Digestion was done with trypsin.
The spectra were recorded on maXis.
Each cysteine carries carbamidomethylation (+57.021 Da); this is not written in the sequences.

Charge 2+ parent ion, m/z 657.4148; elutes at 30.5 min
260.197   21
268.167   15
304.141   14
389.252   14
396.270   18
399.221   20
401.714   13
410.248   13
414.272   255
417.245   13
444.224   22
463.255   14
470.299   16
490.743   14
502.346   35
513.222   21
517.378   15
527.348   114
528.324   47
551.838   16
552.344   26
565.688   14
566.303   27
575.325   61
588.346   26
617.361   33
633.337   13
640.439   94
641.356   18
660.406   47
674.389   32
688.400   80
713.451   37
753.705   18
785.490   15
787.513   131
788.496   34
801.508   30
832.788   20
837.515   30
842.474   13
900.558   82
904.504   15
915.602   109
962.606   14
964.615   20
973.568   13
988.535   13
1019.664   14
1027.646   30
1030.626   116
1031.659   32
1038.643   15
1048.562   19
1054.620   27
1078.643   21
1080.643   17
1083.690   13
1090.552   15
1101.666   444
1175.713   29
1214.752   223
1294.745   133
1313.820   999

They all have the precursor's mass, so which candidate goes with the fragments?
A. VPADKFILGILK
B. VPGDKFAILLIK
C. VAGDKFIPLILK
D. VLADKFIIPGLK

D, which is VLADKFIIPGLK.

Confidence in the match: 0.99
Peaks accounted for: prec 1313.82; y10 1101.67; y4 414.27; y11 1214.75; y7 787.51; y9 1030.63; y5 527.35; y8 915.60; y6 640.44; b8 900.56; b6 674.39; b10 1054.62; y2 260.20; b4 399.22; int. IPG 268.17; int. KFI 389.25